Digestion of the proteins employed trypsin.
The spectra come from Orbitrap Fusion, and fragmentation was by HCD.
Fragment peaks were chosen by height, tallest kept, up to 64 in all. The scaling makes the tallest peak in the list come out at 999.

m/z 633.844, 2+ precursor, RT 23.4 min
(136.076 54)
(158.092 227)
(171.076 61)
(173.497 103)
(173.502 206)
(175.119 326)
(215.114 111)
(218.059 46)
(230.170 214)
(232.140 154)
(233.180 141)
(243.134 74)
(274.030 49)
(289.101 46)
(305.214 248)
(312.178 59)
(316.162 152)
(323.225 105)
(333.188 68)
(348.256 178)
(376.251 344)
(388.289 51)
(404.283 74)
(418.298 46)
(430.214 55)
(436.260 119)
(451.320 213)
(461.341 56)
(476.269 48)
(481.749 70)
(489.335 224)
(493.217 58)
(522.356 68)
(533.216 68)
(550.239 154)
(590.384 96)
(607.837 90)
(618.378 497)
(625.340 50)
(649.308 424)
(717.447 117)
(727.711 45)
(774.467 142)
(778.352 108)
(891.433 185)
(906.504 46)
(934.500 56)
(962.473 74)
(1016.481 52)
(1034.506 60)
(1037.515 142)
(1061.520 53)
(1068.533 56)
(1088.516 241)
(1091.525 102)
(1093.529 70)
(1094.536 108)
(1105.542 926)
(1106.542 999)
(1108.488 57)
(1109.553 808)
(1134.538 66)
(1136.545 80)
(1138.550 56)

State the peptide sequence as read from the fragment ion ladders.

Since the precursor at m/z 633.844 has charge 2+, its neutral mass is 1265.673 Da.

y ladder, read from the C-terminal end, beginning with water plus a proton (19.018):
y1 175.119: +156.101 = R
y2 232.140: +57.021 = G
y3 333.188: +101.048 = T
y4 493.217: +160.029 = C(+57.02)
y5 550.239: +57.022 = G
y6 649.308: +99.069 = V
y7 778.352: +129.044 = E
y8 891.433: +113.081 = L/I
Final y -> MH+: 375.25 = A with the terminal +304.21

b series from the N-terminal end, starting value H+ (1.007):
b1 376.251: +375.244 = A with the terminal +304.21
b2 489.335: +113.084 = L/I
b3 618.378: +129.043 = E
b4 717.447: +99.069 = V
b5 774.467: +57.020 = G
b6 934.500: +160.033 = C(+57.02)
Subtract the last b ion from the whole peptide (MH+, less water): 314.17 = an unassigned stretch

The spectrum matches (tmtpro)-ALEVGC(cam)TGR, whose calculated mass is 1265.672 Da. These steps cannot tell L from I.

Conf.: near certain
Ion assignments:
  175.119 y1
  232.140 y2
  333.188 y3
  493.217 y4
  550.239 y5
  649.308 y6
  778.352 y7
  891.433 y8
  376.251 b1
  489.335 b2
  618.378 b3
  717.447 b4
  774.467 b5
  934.500 b6
  158.092 y1-17
  215.114 y2-17
  316.162 y3-17
  533.216 y5-17
  348.256 a1
  461.341 a2
  590.384 a3
  906.504 a6
  305.214 cleaved tag